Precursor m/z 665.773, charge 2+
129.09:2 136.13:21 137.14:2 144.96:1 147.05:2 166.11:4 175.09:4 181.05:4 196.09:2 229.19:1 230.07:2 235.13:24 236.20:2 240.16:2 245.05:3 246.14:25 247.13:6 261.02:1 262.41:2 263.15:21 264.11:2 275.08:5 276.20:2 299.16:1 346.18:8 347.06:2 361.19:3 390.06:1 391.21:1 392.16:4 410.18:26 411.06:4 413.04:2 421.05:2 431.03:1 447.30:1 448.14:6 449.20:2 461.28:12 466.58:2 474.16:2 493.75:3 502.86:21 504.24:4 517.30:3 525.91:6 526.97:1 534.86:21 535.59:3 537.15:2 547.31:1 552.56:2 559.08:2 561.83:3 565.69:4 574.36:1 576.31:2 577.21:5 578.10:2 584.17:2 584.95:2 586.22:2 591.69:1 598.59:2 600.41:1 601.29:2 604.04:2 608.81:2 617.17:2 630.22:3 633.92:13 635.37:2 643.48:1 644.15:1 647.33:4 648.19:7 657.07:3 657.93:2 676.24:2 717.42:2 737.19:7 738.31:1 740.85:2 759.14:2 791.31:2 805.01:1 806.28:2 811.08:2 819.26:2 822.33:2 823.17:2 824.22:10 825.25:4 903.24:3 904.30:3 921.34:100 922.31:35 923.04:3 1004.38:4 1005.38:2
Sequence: YVM[Oxidation]PSC[Carbamidomethyl]ESDAR (high)
PTMs: oxidation on M3 and carbamidomethylation on C6
Monoisotopic mass: 1329.5329 Da
Explained intensity: 57%
Backbone bonds with an ion: 8 of 10
Source protein: SPARC-related modular calcium-binding protein 1 (Smoc1, Q8BLY1)
Protein positions: 297-307
Taxon: Mus musculus
Order not fixed by the main ion series: Y1-V2, S5-C6
Explained peaks: y1 +R 175.09 | y2 +A 246.14 | y3 +D 361.19 | y4 +S 448.14 | y5 +E 577.21 | y7 +SC[Carbamidomethyl] 824.22 | y8 +P 921.34 | y8++ 461.28 | y9++ +M[Oxidation] 534.86 | b2 +YV 263.15 | b3 +M[Oxidation] 410.18 | y8-H2O 903.24 | y8-NH3 904.30 | b2-H2O 245.05 | b3-H2O 392.16 | a2 235.13 | b3 iso1 411.06 | y4 iso1 449.20 | y5 iso1 578.10 | y7 iso1 825.25 | y8 iso1 922.31

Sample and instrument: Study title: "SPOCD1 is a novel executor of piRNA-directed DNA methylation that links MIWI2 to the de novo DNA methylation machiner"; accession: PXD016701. The sample is from Mus musculus. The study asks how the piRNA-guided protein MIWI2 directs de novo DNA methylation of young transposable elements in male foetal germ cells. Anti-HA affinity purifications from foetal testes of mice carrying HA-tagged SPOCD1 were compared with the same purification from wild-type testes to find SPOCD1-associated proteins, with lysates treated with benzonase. Sample conditions: material: foetal testis; time: embryonic day 16.5; genotype: Spocd1 HA-tagged (Spocd1HA/+); treatment: benzonase; extract: anti-HA immunoprecipitation. Protein digestion was performed with trypsin. MS2 spectra: HCD, acquired on Orbitrap Fusion Lumos. Fragments were measured at unit resolution, so match them within 0.5 m/z.